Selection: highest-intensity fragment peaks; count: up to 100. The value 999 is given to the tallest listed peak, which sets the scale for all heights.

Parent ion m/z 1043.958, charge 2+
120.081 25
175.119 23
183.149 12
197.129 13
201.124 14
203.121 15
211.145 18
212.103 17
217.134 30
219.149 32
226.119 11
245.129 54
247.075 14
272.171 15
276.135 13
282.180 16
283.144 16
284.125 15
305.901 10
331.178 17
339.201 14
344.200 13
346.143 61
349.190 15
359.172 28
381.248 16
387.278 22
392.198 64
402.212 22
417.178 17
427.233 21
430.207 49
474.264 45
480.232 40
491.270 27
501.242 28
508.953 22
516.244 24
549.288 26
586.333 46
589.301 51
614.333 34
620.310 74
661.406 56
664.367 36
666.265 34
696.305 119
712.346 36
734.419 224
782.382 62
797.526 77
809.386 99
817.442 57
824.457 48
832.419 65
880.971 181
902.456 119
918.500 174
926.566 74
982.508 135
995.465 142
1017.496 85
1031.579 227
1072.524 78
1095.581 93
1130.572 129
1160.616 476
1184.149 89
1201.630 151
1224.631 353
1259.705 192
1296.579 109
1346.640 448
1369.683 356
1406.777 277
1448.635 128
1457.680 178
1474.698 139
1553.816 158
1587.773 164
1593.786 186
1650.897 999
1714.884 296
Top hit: VMDMANETEAWLSEMMAK
Probability: 90%
Chemical formula: C87H139N21O30S4 | Theoretical neutral mass: 2085.8880 Da | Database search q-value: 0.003 | Protein: DnaK family protein (BN1205_070540, B9QLT2) | Position in protein: 720-737 | Organism: Toxoplasma gondii | Measured neutral mass: 2085.901 Da
What each peak is: 349.190 = y3 +MAK; 480.232 = y4 +M; 696.305 = y6 +SE; 809.386 = y7 +L; 995.465 = y8 +W; 1296.579 = y11 +TEA; 346.143 = b3 +VMD; 201.124 = y2-NH3; 331.178 = y3-H2O; 203.121 = a2

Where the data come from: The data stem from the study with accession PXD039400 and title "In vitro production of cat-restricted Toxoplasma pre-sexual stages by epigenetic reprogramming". The study's record names Homo sapiens and Toxoplasma gondii RH. Experimental condition: strain: RH AP2XII-1 mAID / AP2XI-2 mAID; material: infected human foreskin fibroblast cells; genotype: AP2XII-1 and AP2XI-2 conditional double knockdown (auxin-inducible degron); treatment: indole-3-acetic acid (AP2 depletion); time: 48 h; medium: DMEM with 10% fetal bovine serum. The protease used was trypsin. Instrument: Q Exactive HF.